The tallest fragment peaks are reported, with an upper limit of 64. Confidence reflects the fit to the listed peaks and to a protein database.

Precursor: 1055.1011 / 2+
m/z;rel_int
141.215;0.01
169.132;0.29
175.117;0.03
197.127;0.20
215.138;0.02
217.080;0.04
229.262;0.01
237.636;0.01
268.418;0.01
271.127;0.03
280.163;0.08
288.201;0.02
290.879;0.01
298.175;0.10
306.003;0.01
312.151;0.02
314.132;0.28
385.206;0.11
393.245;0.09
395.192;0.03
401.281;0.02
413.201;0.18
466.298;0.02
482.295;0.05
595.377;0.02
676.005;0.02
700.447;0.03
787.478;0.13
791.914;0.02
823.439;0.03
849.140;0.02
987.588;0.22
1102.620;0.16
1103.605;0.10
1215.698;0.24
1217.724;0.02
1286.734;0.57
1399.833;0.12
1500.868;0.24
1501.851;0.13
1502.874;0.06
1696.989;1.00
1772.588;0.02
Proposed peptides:
1) TDPVPVTIALDSLSWLLLR	very strong
Modified residues: none; Calculated mass: 2108.1881 Da; Precursor mass error: -0.2 ppm; Bond coverage: 14 of 18; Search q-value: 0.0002; From protein: Elongator complex protein 5 (ELP5, Q8TE02); Position in protein: 98-116; Taxon: Homo sapiens; Precursor neutral mass: 2108.188 Da; Order taken from the database: T1-D2, P5-V6, S12-L13, W15-L16
Marked peaks: 169.13: internal PV-CO, 175.12: y1, 197.13: internal PV, 215.14: internal TI, 217.08: b2, 280.16: internal PVT-H2O, 288.20: y2, 298.18: internal PVT, 312.15: internal DPV, 314.13: b3, 385.21: a4, 393.25: internal PVPV, 395.19: b4-H2O, 401.28: y3, 413.20: b4, 482.30: internal PVTIA, 595.38: internal PVTIAL, 700.45: y5, 787.48: y6, 823.44: b8, 987.59: y8, 1102.62: y9, 1215.70: y10, 1286.73: y11, 1399.83: y12, 1500.87: y13, 1696.99: y15

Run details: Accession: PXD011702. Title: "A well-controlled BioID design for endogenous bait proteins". Species sampled: Homo sapiens. Recorded for this sample: strain: HCT116; material: cells; treatment: doxorubicin and biotin; dose: doxorubicin 1 µM; biotin 50 µM; time: 24 h; medium: McCoy's 5A with dialyzed FBS; extract: streptavidin enrichment of biotinylated proteins. The protease here was trypsin. The instrument was Q Exactive. Peaks come from MaxQuant's processed lists, in which most multiply charged fragments are given as 1+.